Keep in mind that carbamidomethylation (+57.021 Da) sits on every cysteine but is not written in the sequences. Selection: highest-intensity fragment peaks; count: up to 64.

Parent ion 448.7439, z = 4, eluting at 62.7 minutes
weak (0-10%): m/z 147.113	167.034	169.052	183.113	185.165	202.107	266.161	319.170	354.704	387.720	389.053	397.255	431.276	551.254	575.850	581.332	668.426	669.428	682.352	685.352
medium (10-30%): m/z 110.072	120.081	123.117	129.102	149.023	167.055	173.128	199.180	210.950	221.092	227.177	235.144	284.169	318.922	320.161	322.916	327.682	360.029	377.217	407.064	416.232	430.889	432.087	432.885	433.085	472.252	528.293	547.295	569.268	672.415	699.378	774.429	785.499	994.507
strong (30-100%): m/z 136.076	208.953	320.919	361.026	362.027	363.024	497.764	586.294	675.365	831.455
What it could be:
* KQASGNIVYGVFMLHK (prob. 99%)
Calculated mass: 1790.9502 Da | Error: -2.0 ppm | Explained intensity: 37% | Backbone bonds with an ion: 11 of 15 | Protein match: Gamma-interferon-inducible protein 16 (IFI16, Q16666) | Position in protein: 309-324 | Protein's organism: Homo sapiens | Precursor neutral mass: 1790.946 Da | Residues whose order the peaks leave open: K1-G5
Peak identities:
147.113  y1
284.169  y2
397.255  y3
528.293  y4
675.365  y5
774.429  y6
387.720  y6²⁺
831.455  y7
416.232  y7²⁺
994.507  y8
497.764  y8²⁺
547.295  y9²⁺
472.252  b5
586.294  b6
699.378  b7
129.102  y1-H2O
266.161  y2-H2O
120.081  b2-H2O²⁺
569.268  b6-NH3
682.352  b7-NH3
320.161  int(VYG)
110.072  H immonium
136.076  Y immonium

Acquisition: The biological source of the sample is Homo sapiens. Recorded for this sample: strain: Jurkat; extract: K-GG peptide immunoprecipitation; method: SILAC triple labelling (light/medium/heavy), basic reversed-phase fractionation; fraction: basic reversed-phase fraction 1. Spectra were acquired by HCD fragmentation.